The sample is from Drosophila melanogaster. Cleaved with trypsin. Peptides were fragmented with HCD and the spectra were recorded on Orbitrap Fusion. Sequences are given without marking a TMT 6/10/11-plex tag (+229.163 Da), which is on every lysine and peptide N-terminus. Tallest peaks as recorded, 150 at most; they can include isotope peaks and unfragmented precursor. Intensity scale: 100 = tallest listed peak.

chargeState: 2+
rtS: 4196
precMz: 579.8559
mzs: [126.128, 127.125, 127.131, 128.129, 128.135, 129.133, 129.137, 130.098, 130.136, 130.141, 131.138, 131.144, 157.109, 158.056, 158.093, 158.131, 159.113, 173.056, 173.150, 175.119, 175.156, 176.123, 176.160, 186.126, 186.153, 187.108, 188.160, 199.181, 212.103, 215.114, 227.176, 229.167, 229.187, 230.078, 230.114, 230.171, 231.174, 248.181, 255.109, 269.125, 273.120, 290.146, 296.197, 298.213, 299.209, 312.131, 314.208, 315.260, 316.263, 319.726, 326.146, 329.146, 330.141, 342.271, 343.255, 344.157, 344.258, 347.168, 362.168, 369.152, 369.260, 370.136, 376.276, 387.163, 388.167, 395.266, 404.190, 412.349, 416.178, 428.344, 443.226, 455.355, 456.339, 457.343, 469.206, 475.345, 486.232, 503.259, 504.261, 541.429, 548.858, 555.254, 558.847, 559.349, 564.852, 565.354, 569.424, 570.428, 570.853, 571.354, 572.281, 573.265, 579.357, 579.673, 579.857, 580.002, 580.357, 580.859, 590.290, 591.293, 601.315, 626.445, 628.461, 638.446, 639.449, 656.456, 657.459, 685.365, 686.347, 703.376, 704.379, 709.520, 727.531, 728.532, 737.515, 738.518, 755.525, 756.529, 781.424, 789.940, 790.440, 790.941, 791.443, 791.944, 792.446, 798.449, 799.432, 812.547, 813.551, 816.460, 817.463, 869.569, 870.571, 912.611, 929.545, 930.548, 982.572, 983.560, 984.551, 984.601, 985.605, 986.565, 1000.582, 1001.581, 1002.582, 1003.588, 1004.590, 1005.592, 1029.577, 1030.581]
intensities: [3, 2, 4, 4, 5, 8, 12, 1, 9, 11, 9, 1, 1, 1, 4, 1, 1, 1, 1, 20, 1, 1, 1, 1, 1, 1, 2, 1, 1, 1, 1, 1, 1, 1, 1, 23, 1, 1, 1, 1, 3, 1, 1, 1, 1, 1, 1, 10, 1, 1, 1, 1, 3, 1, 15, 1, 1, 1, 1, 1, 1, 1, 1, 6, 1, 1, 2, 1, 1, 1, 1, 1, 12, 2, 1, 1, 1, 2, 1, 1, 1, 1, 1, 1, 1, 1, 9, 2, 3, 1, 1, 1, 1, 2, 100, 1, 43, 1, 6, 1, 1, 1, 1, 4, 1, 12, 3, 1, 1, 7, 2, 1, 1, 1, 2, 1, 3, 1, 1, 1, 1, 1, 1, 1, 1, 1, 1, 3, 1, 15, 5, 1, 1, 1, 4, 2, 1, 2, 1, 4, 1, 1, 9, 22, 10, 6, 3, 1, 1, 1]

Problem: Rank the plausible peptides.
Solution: ILLSVGGDR
Estimated confidence: 99%

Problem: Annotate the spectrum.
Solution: 126.128 = reporter ion, 127.125 = reporter ion, 127.131 = reporter ion, 128.129 = reporter ion, 128.135 = reporter ion, 129.133 = reporter ion, 129.137 = reporter ion, 130.136 = reporter ion, 130.141 = reporter ion, 131.138 = reporter ion, 131.144 = reporter ion, 157.109 = y1-H2O, 158.093 = y1-NH3, 159.113 = internal SV-CO, 173.056 = internal GD, 175.119 = y1, 176.123 = y1 isotope, 187.108 = internal SV, 199.181 = internal LL-CO, 227.176 = internal LL, 230.078 = internal GGD, 230.171 = whole tag, 231.174 = whole tag isotope, 273.120 = y2-NH3, 290.146 = y2, 296.197 = internal LLS-H2O, 314.208 = internal LLS, 315.260 = a1, 316.263 = a1 isotope, 329.146 = internal VGGD, 330.141 = y3-NH3, 343.255 = b1, 344.258 = b1 isotope, 347.168 = y3, 387.163 = y4-NH3, 388.167 = y4-NH3 isotope, 404.190 = y4, 428.344 = a2, 456.339 = b2, 457.343 = b2 isotope, 486.232 = y5-NH3, 503.259 = y5, 504.261 = y5 isotope, 541.429 = a3, 569.424 = b3, 570.428 = b3 isotope, 570.853 = parent-H2O^2, 571.354 = parent-H2O^2 isotope, 572.281 = y6-H2O, 573.265 = y6-NH3, 579.857 = parent^2, 580.357 = parent^2 isotope, 580.859 = parent^2 2nd isotope, 590.290 = y6, 591.293 = y6 isotope, 628.461 = a4, 638.446 = b4-H2O, 639.449 = b4-H2O isotope, 656.456 = b4, 657.459 = b4 isotope, 685.365 = y7-H2O, 686.347 = y7-NH3, 703.376 = y7, 704.379 = y7 isotope, 727.531 = a5, 728.532 = a5 isotope, 737.515 = b5-H2O, 738.518 = b5-H2O isotope, 755.525 = b5, 756.529 = b5 isotope, 798.449 = y8-H2O, 799.432 = y8-NH3, 812.547 = b6, 813.551 = b6 isotope, 816.460 = y8, 817.463 = y8 isotope, 869.569 = b7, 870.571 = b7 isotope, 984.601 = b8, 985.605 = b8 isotope

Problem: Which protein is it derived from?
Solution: Chitinase-like protein Idgf1 (Idgf1, Q8MM24), residues 97 to 105.

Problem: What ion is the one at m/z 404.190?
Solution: The ion at m/z 404.190 is y4, corresponding to the last 4 residues (GGDR), charge 1+.

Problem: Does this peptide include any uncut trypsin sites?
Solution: Zero.